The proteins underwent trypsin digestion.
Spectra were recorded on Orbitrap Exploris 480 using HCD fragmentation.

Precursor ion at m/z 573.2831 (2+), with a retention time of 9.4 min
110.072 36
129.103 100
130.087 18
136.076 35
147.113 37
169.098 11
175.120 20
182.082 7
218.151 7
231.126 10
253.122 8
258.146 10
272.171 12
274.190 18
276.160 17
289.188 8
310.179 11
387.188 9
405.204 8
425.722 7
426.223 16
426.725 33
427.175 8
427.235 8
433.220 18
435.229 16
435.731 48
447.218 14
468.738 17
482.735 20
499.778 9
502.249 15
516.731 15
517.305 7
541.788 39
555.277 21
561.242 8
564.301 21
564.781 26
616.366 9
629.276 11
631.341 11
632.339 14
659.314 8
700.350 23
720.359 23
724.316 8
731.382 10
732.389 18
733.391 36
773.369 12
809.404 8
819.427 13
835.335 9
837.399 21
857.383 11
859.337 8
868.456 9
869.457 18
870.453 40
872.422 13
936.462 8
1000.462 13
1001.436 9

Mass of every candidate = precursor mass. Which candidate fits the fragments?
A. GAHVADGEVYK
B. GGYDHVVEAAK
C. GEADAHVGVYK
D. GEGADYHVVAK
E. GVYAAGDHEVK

It is B, GGYDHVVEAAK.

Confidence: very strong
Ion assignments:
110.072 → imm(H)
129.103 → y1-H2O
130.087 → y1-NH3
136.076 → imm(Y)
147.113 → y1
218.151 → y2
289.188 → y3
425.722 → y8-H2O²⁺
426.223 → y8-NH3²⁺
517.305 → y5
616.366 → y6
629.276 → b6
857.383 → b8
868.456 → y8